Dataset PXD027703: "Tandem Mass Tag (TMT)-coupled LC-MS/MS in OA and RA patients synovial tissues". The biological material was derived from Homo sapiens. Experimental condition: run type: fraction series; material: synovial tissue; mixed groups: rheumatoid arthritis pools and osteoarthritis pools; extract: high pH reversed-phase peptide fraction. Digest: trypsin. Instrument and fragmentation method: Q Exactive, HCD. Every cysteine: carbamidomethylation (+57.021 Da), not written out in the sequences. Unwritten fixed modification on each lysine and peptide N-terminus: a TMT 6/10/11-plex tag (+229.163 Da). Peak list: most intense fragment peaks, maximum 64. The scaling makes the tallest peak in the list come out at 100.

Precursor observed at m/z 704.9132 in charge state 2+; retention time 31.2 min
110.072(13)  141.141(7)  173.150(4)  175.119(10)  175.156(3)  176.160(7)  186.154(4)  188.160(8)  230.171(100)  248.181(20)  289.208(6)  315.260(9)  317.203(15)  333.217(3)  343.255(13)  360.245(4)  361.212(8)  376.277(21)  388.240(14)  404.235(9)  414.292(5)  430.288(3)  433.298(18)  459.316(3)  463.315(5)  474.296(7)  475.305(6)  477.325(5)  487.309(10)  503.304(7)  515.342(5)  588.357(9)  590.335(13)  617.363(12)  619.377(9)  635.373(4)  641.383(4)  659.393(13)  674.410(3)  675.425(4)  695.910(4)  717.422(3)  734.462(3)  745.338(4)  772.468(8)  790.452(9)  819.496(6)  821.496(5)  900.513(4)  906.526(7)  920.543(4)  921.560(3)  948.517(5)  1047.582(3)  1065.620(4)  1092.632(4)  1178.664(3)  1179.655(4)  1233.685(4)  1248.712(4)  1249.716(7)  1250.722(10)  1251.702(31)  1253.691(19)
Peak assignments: 230.17 cleaved tag, 376.28 y1, 433.30 y2, 317.20 b1, 590.34 b4, 790.45 b6, 404.24 b2, 619.38 y3, 906.53 y6, 503.30 b3, 475.31 a3, 289.21 a1, 819.50 y5, 695.91 prec-H2O^2, 1092.63 y8
Candidate peptides:
1) SSVSLSWGK: near certain, 99%
Modified residues: only the fixed ones
Calculated monoisotopic mass: 1407.8128 Da
Bond coverage: 7 of 8
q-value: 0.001
Protein's organism: Homo sapiens
Precursor neutral mass: 1407.812 Da
Order taken from the database: L5-S6